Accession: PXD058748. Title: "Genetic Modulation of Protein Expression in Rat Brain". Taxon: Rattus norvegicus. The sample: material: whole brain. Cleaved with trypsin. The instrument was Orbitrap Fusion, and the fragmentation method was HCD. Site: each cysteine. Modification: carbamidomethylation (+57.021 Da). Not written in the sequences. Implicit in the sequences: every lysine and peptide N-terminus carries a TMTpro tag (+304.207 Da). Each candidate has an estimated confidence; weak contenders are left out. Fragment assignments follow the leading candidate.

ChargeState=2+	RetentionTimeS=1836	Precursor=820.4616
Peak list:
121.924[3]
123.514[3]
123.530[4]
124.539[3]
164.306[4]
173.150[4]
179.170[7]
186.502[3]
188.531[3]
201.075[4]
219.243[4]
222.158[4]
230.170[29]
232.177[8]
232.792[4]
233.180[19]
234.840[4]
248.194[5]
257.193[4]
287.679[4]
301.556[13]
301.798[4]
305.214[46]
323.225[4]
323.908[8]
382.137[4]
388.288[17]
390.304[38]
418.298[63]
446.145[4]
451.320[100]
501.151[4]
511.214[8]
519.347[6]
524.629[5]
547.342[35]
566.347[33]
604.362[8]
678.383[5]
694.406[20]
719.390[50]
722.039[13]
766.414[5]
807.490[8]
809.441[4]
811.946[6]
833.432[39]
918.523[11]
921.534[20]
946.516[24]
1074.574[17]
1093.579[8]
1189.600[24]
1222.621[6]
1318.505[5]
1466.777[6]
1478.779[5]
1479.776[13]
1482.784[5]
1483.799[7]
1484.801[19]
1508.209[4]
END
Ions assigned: 451.32 = y1 +K, 566.35 = y2 +D, 694.41 = y3 +Q, 807.49 = y4 +I, 921.53 = y5 +N, 1093.58 = y7 +GD, 1222.62 = y8 +E, 418.30 = b1 +L, 547.34 = b2 +E, 604.36 = b3 +G, 719.39 = b4 +D, 833.43 = b5 +N, 946.52 = b6 +I, 1074.57 = b7 +Q, 1189.60 = b8 +D, 390.30 = a1, 519.35 = a2, 918.52 = a6, 811.95 = precursor-NH3 2+, 305.21 = intact tag
Top candidate: LEGDNIQDK
Match probability: 99%
PTMs: only the fixed ones; Elemental formula: C58[13C]14H120N14[15N]4O24; Calculated monoisotopic mass: 1638.9074 Da; Precursor error: +0.8 ppm; Explained intensity: 66%; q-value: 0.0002; Protein's organism: Rattus norvegicus; Precursor neutral mass: 1638.909 Da; Order not fixed by the main ion series: none